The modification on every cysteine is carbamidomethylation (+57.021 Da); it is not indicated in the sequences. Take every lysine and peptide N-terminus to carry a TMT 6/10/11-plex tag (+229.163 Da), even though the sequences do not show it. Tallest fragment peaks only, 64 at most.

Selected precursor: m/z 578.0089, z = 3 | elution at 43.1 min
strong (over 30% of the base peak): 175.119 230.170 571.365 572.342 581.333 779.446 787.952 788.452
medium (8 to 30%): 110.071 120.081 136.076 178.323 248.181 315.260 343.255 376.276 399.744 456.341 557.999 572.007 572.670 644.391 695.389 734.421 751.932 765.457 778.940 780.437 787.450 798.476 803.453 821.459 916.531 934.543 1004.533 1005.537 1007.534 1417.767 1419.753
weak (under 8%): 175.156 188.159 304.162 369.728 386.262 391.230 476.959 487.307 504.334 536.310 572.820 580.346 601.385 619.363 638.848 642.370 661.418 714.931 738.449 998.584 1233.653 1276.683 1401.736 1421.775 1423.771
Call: LLDYSLHKER (99%)
Formula: C73[13C]8H132N18[15N]2O21
Error: -2.1 ppm
Intensity explained: 60%
Protein: Protein canopy homolog 3 (CNPY3, Q9BT09)
Residues: 107-116
Protein's organism: Homo sapiens
Residues whose order the peaks leave open: none
Ion assignments: 110.071 immonium H, 136.076 immonium Y, 175.119 y1, 230.170 cleaved tag, 304.162 y2, 315.260 a1, 343.255 b1, 391.230 y4-NH3 2+, 399.744 y4 2+, 456.341 b2, 487.307 int. KE, 536.310 b7 2+, 571.365 b3, 572.007 p-H2O 3+, 572.342 p-NH3 3+, 572.820 y7-NH3 2+, 581.333 y7 2+, 638.848 y8 2+, 644.391 y3-NH3, 661.418 y3, 695.389 y9 2+, 714.931 b8 2+, 734.421 b4, 779.446 b9 2+, 798.476 y4, 803.453 b5-H2O, 821.459 b5, 916.531 b6-H2O, 934.543 b6, 998.584 y6, 1276.683 y8

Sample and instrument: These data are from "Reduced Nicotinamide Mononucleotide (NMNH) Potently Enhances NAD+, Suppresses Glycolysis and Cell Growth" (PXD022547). The sample derives from Homo sapiens. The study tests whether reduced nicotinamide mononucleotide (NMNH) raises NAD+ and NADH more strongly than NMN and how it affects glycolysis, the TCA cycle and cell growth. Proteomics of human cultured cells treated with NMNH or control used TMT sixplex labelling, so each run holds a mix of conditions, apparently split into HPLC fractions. Experimental condition: material: cultured cells. Protein digestion was performed with trypsin. The fragmentation method was HCD, and the measurements were made on Orbitrap Fusion Lumos.